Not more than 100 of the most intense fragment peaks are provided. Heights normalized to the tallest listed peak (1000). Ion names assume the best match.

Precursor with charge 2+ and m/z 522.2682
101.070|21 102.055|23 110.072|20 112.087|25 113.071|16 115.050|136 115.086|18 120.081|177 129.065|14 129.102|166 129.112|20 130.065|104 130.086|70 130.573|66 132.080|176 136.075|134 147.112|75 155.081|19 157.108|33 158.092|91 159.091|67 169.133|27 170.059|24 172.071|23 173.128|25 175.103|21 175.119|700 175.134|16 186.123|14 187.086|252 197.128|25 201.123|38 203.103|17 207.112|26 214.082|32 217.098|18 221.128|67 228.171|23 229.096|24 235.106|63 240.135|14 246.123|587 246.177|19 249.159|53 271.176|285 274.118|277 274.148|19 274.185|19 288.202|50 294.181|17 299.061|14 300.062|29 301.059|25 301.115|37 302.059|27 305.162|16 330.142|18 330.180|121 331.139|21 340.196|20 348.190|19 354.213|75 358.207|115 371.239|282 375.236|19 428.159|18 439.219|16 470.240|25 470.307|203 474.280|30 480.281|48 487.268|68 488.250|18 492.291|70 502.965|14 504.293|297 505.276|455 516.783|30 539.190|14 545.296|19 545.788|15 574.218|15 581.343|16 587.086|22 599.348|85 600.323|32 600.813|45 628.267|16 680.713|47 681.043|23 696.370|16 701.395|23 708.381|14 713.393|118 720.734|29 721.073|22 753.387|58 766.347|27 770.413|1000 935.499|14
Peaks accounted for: 175.119 (y1), 274.185 (y2), 371.239 (y3), 470.307 (y4), 599.348 (y5), 713.393 (y6), 770.413 (y7), 274.118 (b2), 331.139 (b3), 574.218 (b5), 157.108 (y1-18), 158.092 (y1-17), 354.213 (y3-17), 581.343 (y5-18), 696.370 (y6-17), 348.190 (y6-18^2+), 753.387 (y7-17), 470.240 (y8-17^2+), 428.159 (b4-17), 246.123 (a2), 169.133 (internal-VP-28), 172.071 (internal-GN), 197.128 (internal-VP), 301.115 (internal-GNE), 102.055 (immonium E), 112.087 (immonium R-17), 129.112 (immonium R), 159.091 (immonium W)
Likeliest peptide: SWGNEVPVR
Posterior probability: 0.99
Elemental formula: C46H70N14O14; Theoretical neutral mass: 1042.5196 Da; Precursor error: +2.2 ppm; Bond coverage: 7 of 8; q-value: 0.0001; Order not shown by the fragments: S1-W2

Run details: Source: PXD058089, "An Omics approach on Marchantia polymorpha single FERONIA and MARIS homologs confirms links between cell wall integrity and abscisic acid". The sample was sourced from Marchantia polymorpha. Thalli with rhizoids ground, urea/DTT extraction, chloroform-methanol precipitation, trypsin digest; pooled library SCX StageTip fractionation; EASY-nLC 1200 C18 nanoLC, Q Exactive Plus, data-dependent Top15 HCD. Experimental condition: run type: fraction series; material: thallus with rhizoids; pooled conditions: Tak-1, Tak-2, Mpfer-1, Mpmri-1; extract: strong cation exchange fractionation; fraction: SCX fraction 8. The protein sample was treated with trypsin for digestion. Instrument = Q Exactive Plus; fragmentation = HCD.